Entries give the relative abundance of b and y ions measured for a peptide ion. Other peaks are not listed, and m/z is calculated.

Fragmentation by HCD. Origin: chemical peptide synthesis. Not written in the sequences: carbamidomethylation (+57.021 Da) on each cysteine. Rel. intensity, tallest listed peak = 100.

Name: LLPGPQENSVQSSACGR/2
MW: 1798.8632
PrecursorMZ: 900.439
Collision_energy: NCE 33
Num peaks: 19
227.175 2 b2
232.140 2 y2
392.171 2 y3
463.208 2 y4
550.240 3 y5
637.272 8 y6
710.318 19 y13^2
738.828 5 y14^2
765.331 10 y7
787.355 100 y15^2
843.897 3 y16^2
864.399 5 y8
951.431 7 y9
1065.474 10 y10
1194.517 8 y11
1322.575 2 y12
1419.628 2 y13
1476.650 3 y14
1573.702 3 y15

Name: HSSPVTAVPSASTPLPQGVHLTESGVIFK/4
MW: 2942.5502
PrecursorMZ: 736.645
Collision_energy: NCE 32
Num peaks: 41
147.113 9 y1
225.098 6 b2
294.181 29 y2
305.153 8 b6^2
312.130 7 b3
340.672 10 b7^2
390.219 7 y7^2
407.265 12 y3
409.183 4 b4
504.612 2 y14^3
508.251 13 b5
563.355 3 y5
565.814 4 y10^2
609.299 15 b6
643.859 3 y12^2
650.387 8 y6
680.336 81 b7
722.383 13 b22^3
756.414 100 y14^2
779.405 88 b8
812.956 7 y15^2
861.483 58 y16^2
880.477 17 y8
912.007 10 y17^2
955.523 9 y18^2
963.489 2 b10
991.041 9 y19^2
993.562 8 y9
1034.557 9 y20^2
1083.084 34 y21^2
1121.559 2 b12
1130.620 15 y10
1132.618 2 y22^2
1218.660 8 y24^2
1219.619 3 b25^2
1229.689 3 y11
1286.710 9 y12
1316.721 3 y26^2
1414.769 1 y13
1511.822 25 y14
1721.958 7 y16

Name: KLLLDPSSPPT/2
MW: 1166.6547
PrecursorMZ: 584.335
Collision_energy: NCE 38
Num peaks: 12
120.066 1 y1
217.118 74 y2
242.186 2 b2
314.171 100 y3
355.270 6 b3
401.203 3 y4
468.354 8 b4
583.381 22 b5
585.288 2 y6
680.434 2 b6
767.466 3 b7
854.498 15 b8

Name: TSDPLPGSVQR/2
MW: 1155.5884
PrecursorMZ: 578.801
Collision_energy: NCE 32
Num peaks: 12
175.119 9 y1
189.087 3 b2
304.114 11 b3
322.180 16 y6^2
401.167 9 b4
427.248 2 y8^2
514.251 3 b5
546.299 7 y5
643.352 100 y6
756.436 5 y7
853.489 37 y8
968.516 4 y9

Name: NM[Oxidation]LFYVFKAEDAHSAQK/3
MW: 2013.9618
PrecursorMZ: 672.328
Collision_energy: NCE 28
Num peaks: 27
147.113 6 y1
262.086 72 b2
275.171 3 y2
285.653 2 y5^2
321.172 3 y6^2
346.208 4 y3
375.170 23 b3
433.241 7 y4
478.725 4 y9^2
522.238 7 b4
542.773 10 y10^2
570.299 8 y5
616.307 21 y11^2
641.337 10 y6
665.841 20 y12^2
685.301 3 b5
747.373 55 y13^2
756.363 9 y7
784.370 1 b6
820.907 81 y14^2
877.449 100 y15^2
885.406 9 y8
934.935 3 b16^2
950.967 6 y16^2
956.443 25 y9
1084.538 5 y10
1231.607 4 y11

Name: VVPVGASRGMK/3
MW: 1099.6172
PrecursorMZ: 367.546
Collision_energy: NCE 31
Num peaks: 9
147.113 8 y1
199.144 17 b2
325.176 3 y6^2
353.687 26 y7^2
403.221 23 y8^2
451.747 25 y9^2
649.345 7 y6
706.366 100 y7
805.435 38 y8

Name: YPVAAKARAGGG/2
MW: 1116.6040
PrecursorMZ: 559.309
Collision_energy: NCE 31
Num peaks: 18
261.119 26 y4
344.198 1 y8^2
360.192 10 b3
379.717 12 y9^2
417.220 3 y5
429.251 15 y10^2
431.229 8 b4
477.778 100 y11^2
488.258 14 y6
493.283 1 b10^2
502.266 3 b5
521.793 1 b11^2
616.353 18 y7
630.361 1 b6
687.390 27 y8
758.427 49 y9
857.495 31 y10
954.548 5 y11

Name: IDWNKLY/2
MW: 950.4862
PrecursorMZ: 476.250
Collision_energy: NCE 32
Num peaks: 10
182.081 67 y1
229.118 75 b2
295.165 12 y2
423.260 63 y3
529.241 6 b4
537.303 41 y4
657.336 100 b5
723.382 40 y5
770.420 17 b6
838.409 66 y6

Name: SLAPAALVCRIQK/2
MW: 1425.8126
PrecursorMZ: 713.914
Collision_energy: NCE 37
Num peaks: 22
147.113 14 y1
201.123 100 b2
272.160 15 b3
275.171 4 y2
369.213 3 b4
388.255 2 y3
440.250 2 b5
458.773 3 y7^2
494.292 12 y8^2
511.287 2 b6
529.811 11 y9^2
544.357 8 y4
578.337 59 y10^2
613.856 14 y11^2
704.387 50 y5
803.456 76 y6
916.540 71 y7
987.577 77 y8
1039.572 5 b10
1058.614 54 y9
1155.667 92 y10
1226.704 15 y11

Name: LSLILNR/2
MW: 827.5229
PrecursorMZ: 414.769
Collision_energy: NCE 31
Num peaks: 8
175.119 23 y1
201.123 30 b2
289.162 10 y2
314.207 6 b3
402.246 78 y3
515.330 70 y4
628.414 82 y5
715.446 100 y6

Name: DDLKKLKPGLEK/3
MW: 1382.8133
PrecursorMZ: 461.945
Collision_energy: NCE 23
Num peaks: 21
147.113 27 y1
231.061 19 b2
272.160 58 y5^2
336.208 6 y6^2
344.145 4 b3
392.750 6 y7^2
421.261 100 b7^2
446.261 6 y4
456.797 19 y8^2
469.787 6 b8^2
520.845 25 y9^2
543.314 65 y5
554.840 6 b10^2
577.387 48 y10^2
600.335 6 b5
619.361 62 b11^2
671.409 2 y6
713.419 13 b6
784.493 2 y7
841.514 8 b7
912.588 4 y8